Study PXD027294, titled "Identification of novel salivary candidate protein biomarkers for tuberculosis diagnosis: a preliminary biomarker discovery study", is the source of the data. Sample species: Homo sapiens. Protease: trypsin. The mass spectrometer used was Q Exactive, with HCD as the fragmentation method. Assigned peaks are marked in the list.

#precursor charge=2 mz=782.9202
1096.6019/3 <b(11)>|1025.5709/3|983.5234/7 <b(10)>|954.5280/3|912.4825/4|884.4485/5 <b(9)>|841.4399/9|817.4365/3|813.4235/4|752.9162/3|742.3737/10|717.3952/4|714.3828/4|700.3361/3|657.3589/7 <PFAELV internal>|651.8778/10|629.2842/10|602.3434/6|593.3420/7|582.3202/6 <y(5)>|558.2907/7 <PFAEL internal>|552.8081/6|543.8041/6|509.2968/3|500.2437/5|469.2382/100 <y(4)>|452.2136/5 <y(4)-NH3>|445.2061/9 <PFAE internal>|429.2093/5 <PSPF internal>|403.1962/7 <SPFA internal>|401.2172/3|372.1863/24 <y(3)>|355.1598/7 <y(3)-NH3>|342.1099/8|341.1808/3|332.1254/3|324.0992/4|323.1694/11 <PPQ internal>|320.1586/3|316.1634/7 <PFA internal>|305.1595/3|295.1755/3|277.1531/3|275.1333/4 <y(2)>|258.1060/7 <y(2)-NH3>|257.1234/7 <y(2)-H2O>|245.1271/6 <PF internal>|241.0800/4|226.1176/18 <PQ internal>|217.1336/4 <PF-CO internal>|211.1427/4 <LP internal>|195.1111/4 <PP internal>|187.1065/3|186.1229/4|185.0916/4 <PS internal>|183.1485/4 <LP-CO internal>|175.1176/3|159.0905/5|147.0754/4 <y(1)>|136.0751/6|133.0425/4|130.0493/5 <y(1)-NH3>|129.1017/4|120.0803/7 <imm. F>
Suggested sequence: AAPSPFAELVLPPQQ
Probability correct: 90%
Next best: none in contention
Calculated mass: 1563.8297 Da; Intensity explained: 64%; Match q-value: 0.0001; Species: Homo sapiens; Observed mass: 1563.826 Da; Residues whose order the peaks leave open: A1-L9